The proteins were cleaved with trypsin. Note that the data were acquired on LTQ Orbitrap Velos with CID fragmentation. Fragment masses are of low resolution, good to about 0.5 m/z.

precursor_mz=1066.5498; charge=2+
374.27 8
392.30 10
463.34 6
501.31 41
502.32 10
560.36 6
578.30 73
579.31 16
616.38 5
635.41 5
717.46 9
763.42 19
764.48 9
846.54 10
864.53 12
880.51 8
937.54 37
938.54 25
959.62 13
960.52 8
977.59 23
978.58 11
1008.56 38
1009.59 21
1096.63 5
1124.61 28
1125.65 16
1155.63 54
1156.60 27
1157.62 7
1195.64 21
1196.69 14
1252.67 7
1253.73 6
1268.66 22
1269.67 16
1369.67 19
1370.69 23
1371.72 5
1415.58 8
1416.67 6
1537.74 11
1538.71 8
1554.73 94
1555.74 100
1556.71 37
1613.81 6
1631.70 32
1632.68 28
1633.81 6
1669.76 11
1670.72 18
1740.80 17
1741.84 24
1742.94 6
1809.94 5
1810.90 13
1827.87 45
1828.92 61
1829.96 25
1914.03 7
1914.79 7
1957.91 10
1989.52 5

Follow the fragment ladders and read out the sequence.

Precursor: m/z 1066.5498; charge: 2+; neutral mass: 2131.085 Da.

y-ion series, C-terminus onward, starting at 19.018 (water plus a proton):
y(n) 501.31: +482.29 = a gap (residues unknown)
y(n) 616.38: +115.07 = D
y(n) 717.46: +101.08 = T
y(n) 880.51: +163.05 = Y
y(n) 937.54: +57.03 = G
y(n) 1008.56: +71.02 = A
y(n) 1155.63: +147.07 = F
y(n) 1268.66: +113.03 = L/I
y(n) 1369.67: +101.01 = T
y(n) 1554.73: +185.06 = a gap (could be A + N, or G + Q, in either order)
y(n) 1669.76: +115.03 = D
y(n) 1740.80: +71.04 = A
Last y ion to whole peptide (MH+): 391.29 = S with the terminal +304.21

b series read N-terminus first; origin at a proton (1.007):
b1 392.30: +391.29 = S with the terminal +304.21
b2 463.34: +71.04 = A
b3 578.30: +114.96 = D
b4 635.41: +57.11 = G
b5 763.42: +128.01 = Q
b6 864.53: +101.11 = T
b7 977.59: +113.06 = L/I
b8 1124.61: +147.02 = F
b9 1195.64: +71.03 = A
b10 1252.67: +57.03 = G
b11 1415.58: +162.91 = Y
b13 1631.70: +216.12 = a gap (could be D + T, or E + S, in either order)
b(n) 1957.91: +326.21 = possibly Y + Y
What is left from the last b ion to MH+ less water: 156.17 = R

Sequence with mass gaps: [+304.2054]-SADGQTLFAGYTD<326.21>R. Read L as L or I.

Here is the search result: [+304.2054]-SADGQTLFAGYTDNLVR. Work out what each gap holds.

326.21: NLV, 326.195 by calculation
Total: 2131.085 Da calculated, 2131.085 Da from the precursor.

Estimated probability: 99%
Fragment annotation: y4 (501.31) | y5 (616.38) | y6 (717.46) | y7 (880.51) | y8 (937.54) | y9 (1008.56) | y10 (1155.63) | y11 (1268.66) | y12 (1369.67) | y14 (1554.73) | y15 (1669.76) | y16 (1740.80) | b1 (392.30) | b2 (463.34) | b3 (578.30) | b4 (635.41) | b5 (763.42) | b6 (864.53) | b7 (977.59) | b8 (1124.61) | b9 (1195.64) | b10 (1252.67) | b11 (1415.58) | b13 (1631.70) | b16 (1957.91) | y14-NH3 (1537.74) | b3-H2O (560.36) | b6-H2O (846.54) | b7-H2O (959.62) | b13-H2O (1613.81) | a8 (1096.63) | y4 M+1 (502.32) | b3 M+1 (579.31) | b5 M+1 (764.48) | y8 M+1 (938.54) | b7 M+1 (978.58) | y9 M+1 (1009.59) | b8 M+1 (1125.65) | y10 M+1 (1156.60) | b9 M+1 (1196.69) | b10 M+1 (1253.73) | y11 M+1 (1269.67) | b11 M+1 (1416.67) | y14-NH3 M+1 (1538.71) | y14 M+1 (1555.74) | b13 M+1 (1632.68)